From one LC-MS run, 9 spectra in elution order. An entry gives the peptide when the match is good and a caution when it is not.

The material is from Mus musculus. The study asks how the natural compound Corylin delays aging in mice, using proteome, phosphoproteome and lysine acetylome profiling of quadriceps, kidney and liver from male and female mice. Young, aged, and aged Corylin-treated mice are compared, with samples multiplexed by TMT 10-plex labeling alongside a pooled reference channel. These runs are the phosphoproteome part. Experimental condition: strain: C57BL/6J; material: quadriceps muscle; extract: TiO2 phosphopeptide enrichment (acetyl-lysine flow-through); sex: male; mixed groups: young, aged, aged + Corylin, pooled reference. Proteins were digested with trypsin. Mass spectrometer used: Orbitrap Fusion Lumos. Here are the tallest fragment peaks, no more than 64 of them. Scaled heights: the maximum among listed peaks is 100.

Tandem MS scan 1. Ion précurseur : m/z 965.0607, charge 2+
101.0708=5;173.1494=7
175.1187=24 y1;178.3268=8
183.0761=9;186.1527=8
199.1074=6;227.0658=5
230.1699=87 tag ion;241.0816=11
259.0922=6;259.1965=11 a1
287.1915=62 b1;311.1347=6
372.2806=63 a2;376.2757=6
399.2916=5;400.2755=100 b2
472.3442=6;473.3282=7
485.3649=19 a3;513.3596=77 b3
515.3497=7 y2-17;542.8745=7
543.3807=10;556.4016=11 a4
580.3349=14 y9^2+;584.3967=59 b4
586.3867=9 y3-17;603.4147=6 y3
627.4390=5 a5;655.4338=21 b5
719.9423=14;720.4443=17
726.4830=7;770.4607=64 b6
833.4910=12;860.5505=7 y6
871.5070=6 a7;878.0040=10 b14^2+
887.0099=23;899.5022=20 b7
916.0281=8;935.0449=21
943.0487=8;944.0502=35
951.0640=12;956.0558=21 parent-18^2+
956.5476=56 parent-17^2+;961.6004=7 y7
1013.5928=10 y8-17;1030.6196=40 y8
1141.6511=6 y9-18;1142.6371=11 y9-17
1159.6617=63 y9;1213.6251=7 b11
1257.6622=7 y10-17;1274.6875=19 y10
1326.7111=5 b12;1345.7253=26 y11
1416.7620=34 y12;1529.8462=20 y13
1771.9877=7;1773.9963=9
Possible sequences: {"[TMT6plex]-GILAADES[Dehydrated]TGSIAK[TMT6plex]R": 0.85}

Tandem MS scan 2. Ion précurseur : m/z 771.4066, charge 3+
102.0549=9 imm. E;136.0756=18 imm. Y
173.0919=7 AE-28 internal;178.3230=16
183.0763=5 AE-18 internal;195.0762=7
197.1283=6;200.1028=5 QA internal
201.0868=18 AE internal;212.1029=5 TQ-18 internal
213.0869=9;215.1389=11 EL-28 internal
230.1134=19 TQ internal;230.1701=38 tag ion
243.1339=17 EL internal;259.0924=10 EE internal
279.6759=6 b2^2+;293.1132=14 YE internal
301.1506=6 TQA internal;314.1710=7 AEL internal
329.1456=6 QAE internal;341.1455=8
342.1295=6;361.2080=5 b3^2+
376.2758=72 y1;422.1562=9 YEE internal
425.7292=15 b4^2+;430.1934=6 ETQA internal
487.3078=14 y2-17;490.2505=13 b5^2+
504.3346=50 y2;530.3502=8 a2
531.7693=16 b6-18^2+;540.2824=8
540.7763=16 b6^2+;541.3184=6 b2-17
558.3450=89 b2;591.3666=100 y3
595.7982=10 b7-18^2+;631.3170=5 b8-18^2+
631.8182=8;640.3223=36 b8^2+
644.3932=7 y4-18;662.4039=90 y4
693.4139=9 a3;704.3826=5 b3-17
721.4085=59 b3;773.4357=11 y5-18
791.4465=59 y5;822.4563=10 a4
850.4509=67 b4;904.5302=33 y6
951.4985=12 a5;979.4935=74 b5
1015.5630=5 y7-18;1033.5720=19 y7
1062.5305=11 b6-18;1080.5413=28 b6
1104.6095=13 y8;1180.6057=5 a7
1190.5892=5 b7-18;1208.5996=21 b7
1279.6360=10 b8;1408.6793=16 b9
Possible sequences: {"[TMT6plex]-QK[Lactyl]YEETQAELEASQK[TMT6plex]": 0.75}

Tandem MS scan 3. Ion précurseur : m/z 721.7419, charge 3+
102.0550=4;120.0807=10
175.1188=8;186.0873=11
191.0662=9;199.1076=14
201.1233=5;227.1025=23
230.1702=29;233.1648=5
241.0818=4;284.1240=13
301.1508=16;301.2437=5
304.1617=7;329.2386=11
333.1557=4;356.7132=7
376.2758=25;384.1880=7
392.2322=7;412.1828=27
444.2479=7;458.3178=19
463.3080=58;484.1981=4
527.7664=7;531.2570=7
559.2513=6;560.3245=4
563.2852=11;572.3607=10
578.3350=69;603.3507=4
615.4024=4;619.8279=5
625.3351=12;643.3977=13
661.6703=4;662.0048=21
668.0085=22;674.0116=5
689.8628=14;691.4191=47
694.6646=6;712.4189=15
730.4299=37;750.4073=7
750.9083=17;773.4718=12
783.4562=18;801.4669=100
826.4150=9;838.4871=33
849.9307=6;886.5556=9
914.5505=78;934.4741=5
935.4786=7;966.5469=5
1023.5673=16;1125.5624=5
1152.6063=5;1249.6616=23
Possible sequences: unassigned

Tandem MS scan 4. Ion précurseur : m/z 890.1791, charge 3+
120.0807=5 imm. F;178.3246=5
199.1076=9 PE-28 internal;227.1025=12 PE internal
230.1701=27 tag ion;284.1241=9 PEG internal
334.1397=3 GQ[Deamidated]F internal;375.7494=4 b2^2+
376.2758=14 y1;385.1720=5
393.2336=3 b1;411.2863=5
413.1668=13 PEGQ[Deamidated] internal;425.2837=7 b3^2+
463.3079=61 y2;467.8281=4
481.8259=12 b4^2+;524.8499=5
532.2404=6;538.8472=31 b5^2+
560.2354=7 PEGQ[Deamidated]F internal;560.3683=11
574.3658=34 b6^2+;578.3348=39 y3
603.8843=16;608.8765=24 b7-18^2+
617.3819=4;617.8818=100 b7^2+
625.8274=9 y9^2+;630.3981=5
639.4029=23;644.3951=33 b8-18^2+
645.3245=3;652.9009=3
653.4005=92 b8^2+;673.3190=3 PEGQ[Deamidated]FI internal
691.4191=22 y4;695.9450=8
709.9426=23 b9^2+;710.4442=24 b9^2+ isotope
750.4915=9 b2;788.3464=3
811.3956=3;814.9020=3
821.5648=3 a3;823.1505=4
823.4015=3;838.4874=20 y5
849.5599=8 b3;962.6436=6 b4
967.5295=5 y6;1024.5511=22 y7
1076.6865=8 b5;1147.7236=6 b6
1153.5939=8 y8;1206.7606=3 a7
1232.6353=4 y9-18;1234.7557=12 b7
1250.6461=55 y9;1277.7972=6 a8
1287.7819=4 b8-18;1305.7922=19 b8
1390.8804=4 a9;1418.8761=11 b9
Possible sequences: {"[TMT6plex]-YK[TMT6plex]VLNASAIPEGQ[Deamidated]FIDSK[TMT6plex]": 0.99}

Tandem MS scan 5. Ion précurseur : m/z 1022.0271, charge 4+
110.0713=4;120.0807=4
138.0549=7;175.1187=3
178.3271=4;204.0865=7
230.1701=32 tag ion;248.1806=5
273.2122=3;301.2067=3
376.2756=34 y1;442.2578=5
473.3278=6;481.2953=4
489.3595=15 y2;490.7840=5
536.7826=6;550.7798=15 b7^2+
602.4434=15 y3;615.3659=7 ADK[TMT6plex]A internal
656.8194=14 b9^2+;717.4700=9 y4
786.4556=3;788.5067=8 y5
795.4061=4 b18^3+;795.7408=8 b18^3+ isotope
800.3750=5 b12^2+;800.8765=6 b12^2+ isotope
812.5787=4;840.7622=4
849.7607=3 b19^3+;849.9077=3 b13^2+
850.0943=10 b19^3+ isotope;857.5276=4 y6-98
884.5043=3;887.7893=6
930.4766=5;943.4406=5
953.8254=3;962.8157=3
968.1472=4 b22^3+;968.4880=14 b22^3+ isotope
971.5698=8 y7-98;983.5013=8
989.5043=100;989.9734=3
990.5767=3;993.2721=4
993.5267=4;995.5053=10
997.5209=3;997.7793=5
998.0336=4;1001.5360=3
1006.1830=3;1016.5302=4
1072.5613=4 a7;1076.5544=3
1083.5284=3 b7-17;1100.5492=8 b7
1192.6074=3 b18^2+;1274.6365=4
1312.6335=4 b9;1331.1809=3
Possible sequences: {"[TMT6plex]-QREEQAEPDGTEVADK[TMT6plex]AAYLQNLNS[Phospho]ADLLK[TMT6plex] with an M+1 precursor": 0.75, "[TMT6plex]-QREEQAEPDGTEVADK[TMT6plex]AAYLQN[Deamidated]LNS[Phospho]ADLLK[TMT6plex]": 0.10}
Either deamidation, or the instrument picked a heavier isotope.

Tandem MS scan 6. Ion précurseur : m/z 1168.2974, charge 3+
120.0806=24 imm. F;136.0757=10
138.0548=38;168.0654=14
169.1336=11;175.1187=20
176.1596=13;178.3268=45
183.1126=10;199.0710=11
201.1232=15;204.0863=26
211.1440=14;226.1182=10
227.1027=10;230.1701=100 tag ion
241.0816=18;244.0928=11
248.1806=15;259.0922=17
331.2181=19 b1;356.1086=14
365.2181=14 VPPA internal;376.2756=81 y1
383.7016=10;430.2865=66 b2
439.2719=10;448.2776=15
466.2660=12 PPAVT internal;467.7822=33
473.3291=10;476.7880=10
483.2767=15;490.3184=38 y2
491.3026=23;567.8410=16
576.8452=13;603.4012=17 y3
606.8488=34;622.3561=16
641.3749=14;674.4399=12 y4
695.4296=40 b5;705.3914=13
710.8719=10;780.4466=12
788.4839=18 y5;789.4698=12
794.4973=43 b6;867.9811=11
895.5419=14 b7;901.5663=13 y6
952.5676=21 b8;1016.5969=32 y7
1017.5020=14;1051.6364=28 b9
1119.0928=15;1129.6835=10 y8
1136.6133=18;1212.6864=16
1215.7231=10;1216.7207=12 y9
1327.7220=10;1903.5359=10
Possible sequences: {"[TMT6plex]-TVPPAVTGVTFLSGGQSEEEASIN[Deamidated]LNAINK[TMT6plex]": 0.95}

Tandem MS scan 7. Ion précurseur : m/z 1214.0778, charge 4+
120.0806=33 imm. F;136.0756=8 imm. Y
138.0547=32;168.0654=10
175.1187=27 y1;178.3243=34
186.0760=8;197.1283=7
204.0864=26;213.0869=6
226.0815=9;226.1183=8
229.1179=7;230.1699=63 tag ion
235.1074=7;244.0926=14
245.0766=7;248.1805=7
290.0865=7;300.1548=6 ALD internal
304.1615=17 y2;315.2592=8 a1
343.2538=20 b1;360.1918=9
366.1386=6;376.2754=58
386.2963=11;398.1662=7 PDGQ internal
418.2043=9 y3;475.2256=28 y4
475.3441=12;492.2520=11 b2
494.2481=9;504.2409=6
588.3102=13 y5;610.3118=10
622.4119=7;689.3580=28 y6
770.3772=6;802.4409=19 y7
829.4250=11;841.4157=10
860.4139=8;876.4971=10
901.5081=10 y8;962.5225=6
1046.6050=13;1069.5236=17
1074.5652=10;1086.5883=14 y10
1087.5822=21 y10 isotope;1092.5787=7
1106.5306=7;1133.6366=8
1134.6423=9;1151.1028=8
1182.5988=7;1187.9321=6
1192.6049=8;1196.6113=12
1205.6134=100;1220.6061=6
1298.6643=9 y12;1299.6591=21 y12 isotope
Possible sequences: {"[TMT6plex]-LC[Methylthio]Y[Phospho]VALDFENEM[Oxidation]ATAASSSSLEK[TMT6plex]SYELPDGQVITIGNER with an M+2 precursor": 0.55, "[TMT6plex]-LC[Methylthio]Y[Phospho]VALDFEN[Deamidated]EM[Oxidation]ATAASSSSLEK[TMT6plex]SYELPDGQVITIGNER with an M+1 precursor": 0.15}
Either deamidation, or the instrument picked a heavier isotope.

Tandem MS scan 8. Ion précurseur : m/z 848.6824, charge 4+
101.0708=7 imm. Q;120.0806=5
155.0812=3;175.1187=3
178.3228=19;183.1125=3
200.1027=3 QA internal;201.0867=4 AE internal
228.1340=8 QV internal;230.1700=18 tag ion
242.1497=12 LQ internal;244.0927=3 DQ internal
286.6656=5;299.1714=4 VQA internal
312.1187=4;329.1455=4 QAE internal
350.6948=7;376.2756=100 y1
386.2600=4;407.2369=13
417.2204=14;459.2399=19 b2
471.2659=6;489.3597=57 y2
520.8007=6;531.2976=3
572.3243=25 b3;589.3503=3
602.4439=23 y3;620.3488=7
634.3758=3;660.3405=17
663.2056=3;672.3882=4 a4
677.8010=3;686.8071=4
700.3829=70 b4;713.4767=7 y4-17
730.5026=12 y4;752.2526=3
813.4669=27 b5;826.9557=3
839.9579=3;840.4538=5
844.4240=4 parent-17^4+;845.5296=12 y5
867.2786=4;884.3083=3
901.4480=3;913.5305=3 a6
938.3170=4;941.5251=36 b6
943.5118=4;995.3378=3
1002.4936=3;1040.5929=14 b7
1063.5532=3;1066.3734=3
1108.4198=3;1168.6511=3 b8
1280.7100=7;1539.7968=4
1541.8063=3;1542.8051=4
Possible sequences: {"[TMT6plex]-NDLQLQVQAEADGLADAEERC[Trioxidation]DQLIK[TMT6plex]": 0.30}

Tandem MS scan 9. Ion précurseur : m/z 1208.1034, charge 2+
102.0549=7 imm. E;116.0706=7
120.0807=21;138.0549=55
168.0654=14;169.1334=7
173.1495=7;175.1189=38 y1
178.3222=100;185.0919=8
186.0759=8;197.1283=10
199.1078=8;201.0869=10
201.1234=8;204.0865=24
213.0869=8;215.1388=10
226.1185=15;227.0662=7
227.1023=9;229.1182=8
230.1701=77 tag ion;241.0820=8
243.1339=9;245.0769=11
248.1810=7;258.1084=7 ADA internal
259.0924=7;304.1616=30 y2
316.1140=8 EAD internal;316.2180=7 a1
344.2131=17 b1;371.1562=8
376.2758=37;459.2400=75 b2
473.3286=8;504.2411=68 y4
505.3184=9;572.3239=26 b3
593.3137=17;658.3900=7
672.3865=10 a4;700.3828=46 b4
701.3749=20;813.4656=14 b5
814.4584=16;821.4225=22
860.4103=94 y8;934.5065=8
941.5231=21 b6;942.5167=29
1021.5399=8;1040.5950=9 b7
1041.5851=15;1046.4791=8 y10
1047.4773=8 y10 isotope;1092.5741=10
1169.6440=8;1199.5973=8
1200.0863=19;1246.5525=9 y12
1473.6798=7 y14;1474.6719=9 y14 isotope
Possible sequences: {"[TMT6plex]-NDLQLQVQAEADGLADAEER with an M+1 precursor": 0.65, "[TMT6plex]-NDLQLQVQ[Deamidated]AEADGLADAEER": 0.15, "[TMT6plex]-NDLQLQ[Deamidated]VQAEADGLADAEER": 0.10}